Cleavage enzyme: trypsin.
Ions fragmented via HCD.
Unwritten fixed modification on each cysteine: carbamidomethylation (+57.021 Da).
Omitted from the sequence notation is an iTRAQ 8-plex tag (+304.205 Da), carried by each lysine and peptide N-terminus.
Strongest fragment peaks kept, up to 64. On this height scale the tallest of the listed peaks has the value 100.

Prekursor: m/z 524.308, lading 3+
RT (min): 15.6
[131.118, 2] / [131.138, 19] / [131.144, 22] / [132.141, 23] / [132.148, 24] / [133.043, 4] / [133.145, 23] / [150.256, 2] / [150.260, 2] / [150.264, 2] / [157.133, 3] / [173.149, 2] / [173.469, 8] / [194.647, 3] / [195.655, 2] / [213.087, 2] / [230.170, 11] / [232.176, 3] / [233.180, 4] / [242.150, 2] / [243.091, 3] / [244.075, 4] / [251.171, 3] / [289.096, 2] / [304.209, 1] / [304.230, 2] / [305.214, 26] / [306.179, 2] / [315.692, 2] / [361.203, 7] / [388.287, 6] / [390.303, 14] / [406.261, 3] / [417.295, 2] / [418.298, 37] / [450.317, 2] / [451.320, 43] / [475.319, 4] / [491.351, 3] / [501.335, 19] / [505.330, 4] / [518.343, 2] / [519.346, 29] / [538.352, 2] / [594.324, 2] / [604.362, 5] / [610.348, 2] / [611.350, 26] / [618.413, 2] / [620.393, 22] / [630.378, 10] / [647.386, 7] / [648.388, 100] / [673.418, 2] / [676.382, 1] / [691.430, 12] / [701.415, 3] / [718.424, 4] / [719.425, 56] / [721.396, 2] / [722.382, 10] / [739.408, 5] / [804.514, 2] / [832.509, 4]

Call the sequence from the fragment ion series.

Given a precursor m/z of 524.308 and a charge of 3+, the neutral mass equals 1569.902 Da.

Beginning at water plus a proton (19.018), read the y ions from the C-terminus:
y1 451.320: +432.302 = K(+304.21)
y2 611.350: +160.030 = C(+57.02)
y3 739.408: +128.058 = Q
Beyond the last y ion, up to the whole peptide (MH+): 831.50 = a gap, not read here

b series, read from the N-terminus, beginning at a proton (1.007):
b1 418.298: +417.291 = L/I with the terminal +304.21
b2 519.346: +101.048 = T
b3 648.388: +129.042 = E
b4 719.425: +71.037 = A
b5 832.509: +113.084 = L/I
From the last b ion to the whole peptide (MH+ - H2O): 720.39 = a gap, not read here

LTEAIQCK matches; calculated mass 1569.901 Da. The masses do not tell L from I, so that choice is not read from the ladders.

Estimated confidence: high, 99%
Annotation: 648.388 is b3; 719.425 is b4; 451.320 is y1; 418.298 is b1; 519.346 is b2; 305.214 is intact tag; 611.350 is y2; 620.393 is a3; 501.335 is b2-H2O; 390.303 is a1; 691.430 is a4; 722.382 is y3-NH3; 630.378 is b3-H2O; 739.408 is y3; 832.509 is b5; 133.043 is imm. C(cam); 701.415 is b4-H2O; 491.351 is a2; 594.324 is y2-NH3; 721.396 is y3-H2O; 306.179 is y2++; 242.150 is internal IQ; 289.096 is internal QC; 804.514 is a5